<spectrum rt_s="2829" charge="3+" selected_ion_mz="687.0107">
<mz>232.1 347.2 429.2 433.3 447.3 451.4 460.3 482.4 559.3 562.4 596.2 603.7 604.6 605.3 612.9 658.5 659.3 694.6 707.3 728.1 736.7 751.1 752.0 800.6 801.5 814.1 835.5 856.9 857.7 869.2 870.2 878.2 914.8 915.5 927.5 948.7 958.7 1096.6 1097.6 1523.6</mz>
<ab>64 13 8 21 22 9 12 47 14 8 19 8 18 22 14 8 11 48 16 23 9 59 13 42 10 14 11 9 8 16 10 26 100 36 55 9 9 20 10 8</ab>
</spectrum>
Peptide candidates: {"[iTRAQ8plex]-QGDRSDC[Carbamidomethyl]TYIVLN[Deamidated]GR": "almost certain"}
Calculated mass: 2058.0107 Da
Bond coverage: 10 of 14
Measured neutral mass: 2058.010 Da
Peak labels:
232.1  y2
347.2  y3
460.3  y4
559.3  y5
835.5  y7
1096.6  y9
728.1  y12^2
814.1  y14^2
433.3  b1
605.3  b3
482.4  b6^2
562.4  b7^2
612.9  b8^2
694.6  b9^2
751.1  b10^2
800.6  b11^2
856.9  b12^2
914.8  b13^2
603.7  b8-H2O^2
1097.6  y9 13C

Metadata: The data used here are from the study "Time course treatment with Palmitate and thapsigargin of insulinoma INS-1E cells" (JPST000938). The sample originates from Rattus rattus. Sample conditions: material: INS-1E insulinoma cells; strain: INS-1E. Proteolytic enzyme: trypsin. MS2 spectra: CID, acquired on LTQ Orbitrap Velos. Fragment masses are of low resolution, good to about 0.5 m/z.